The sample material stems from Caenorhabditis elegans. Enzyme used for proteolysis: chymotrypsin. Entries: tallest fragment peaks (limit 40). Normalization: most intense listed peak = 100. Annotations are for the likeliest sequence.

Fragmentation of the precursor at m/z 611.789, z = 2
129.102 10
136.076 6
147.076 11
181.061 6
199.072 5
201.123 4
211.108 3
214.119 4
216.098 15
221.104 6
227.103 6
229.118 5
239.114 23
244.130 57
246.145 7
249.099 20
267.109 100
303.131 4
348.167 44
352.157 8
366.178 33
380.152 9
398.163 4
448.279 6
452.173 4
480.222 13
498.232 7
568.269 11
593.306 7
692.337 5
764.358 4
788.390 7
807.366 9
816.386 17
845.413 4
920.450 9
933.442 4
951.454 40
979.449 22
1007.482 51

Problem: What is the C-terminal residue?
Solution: Glutamine, symbol Q.

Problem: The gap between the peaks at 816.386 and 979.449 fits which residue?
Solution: It works out to 163.063, which fits tyrosine (Y) (residue mass 163.063).

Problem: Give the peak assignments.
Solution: 147.076 y1 | 244.130 y2 | 692.337 y5 | 807.366 y6 | 920.450 y7 | 1007.482 y8 | 568.269 y9 2+ | 216.098 b2 | 303.131 b3 | 816.386 b7 | 979.449 b8 | 227.103 y2-NH3 | 199.072 b2-NH3 | 788.390 a7 | 951.454 a8 | 136.076 imm(Y)

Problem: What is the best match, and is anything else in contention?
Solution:
1) SQSLDREYPQ, confident